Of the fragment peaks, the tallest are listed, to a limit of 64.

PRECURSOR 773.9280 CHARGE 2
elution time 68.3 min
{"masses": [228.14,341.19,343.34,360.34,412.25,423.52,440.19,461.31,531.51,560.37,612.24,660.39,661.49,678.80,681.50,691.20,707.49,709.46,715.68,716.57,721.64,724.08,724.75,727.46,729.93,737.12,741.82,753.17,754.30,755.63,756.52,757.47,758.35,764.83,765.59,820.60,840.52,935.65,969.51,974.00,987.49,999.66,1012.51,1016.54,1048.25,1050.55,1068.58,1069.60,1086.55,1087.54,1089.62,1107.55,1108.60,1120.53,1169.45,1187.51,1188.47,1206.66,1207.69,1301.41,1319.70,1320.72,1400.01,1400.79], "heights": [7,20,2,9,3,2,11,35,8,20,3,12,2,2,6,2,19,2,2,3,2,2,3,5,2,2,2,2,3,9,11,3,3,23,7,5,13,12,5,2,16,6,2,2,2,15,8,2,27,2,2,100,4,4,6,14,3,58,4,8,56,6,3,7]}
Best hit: VQLVGDDLFVTNVK
ID confidence: 99%
Modified residues: none
Elemental formula: C70H115N17O22
Monoisotopic mass: 1545.8403 Da
Intensity explained: 81%
Cleavages seen: 11 of 13
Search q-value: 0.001
Measured neutral mass: 1545.841 Da
Order not fixed by the main ion series: V1-Q2, N12-V13
Assignments: y(3) (360.34) | y(4) (461.31) | y(5) (560.37) | y(6) (707.49) | y(7) (820.60) | y(8) (935.65) | y(9) (1050.55) | y(10) (1107.55) | y(11) (1206.66) | y(12) (1319.70) | y(12) 2+ (660.39) | b(3) (341.19) | b(4) (440.19) | b(6) (612.24) | b(7) (727.46) | b(8) (840.52) | b(9) (987.49) | b(10) (1086.55) | b(11) (1187.51) | b(13) (1400.79) | y(10)-H2O (1089.62) | b(7)-H2O (709.46) | b(9)-H2O (969.51) | b(10)-H2O (1068.58) | a(4) (412.25) | prec-H2O 2+ (764.83) | b(10) isotope (1087.54) | y(10) isotope (1108.60) | b(11) isotope (1188.47) | y(11) isotope (1207.69) | y(12) isotope (1320.72)

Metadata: Experimental condition: organism: Lentimonas sp; material: cells; extract: soluble proteins, in-gel tryptic digest. Peptides were generated by digestion with trypsin. The fragmentation method was CID, and the measurements were made on LTQ Orbitrap. The fragment scans are low resolution (about ±0.5 m/z).